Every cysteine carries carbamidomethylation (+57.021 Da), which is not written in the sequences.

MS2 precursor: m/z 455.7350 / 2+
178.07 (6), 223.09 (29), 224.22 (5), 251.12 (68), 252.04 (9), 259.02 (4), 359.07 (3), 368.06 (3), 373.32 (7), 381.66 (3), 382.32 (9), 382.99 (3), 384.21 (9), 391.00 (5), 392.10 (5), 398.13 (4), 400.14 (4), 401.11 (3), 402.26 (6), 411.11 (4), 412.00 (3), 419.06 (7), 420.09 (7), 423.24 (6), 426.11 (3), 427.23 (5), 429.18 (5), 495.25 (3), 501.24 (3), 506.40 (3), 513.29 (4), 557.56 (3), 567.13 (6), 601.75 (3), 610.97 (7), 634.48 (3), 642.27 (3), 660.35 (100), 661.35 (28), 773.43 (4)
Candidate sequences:
- HLPSAKEE 99%
Modified residues: none | Molecular formula: C39H63N11O14 | Monoisotopic mass: 909.4556 Da | Precursor error: -0.2 ppm | Cleavages seen: 5 of 7 | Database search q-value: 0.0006 | Source protein: Putative G3BP-like protein (nxt3, O94260) | Position in protein: 170-177 | Taxon: Schizosaccharomyces pombe
Peak assignments: 223.09 = a2+ | 251.12 = b2+ | 259.02 = y2-H2O+ | 382.32 = b7++ | 506.40 = b5+ | 634.48 = b6+ | 642.27 = y6-H2O+ | 660.35 = y6+ | 661.35 = y6+ isotope | 773.43 = y7+

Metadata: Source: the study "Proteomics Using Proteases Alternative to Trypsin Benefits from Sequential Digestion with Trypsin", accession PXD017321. The biological material was derived from Schizosaccharomyces pombe OY26. Sample conditions: strain: oy26; material: whole cell lysate; extract: in-gel digest with GluC. The protease here was Glu-C. Spectra from LTQ Orbitrap Elite, fragmentation method CID. Expect fragment mass errors of up to 0.5 m/z.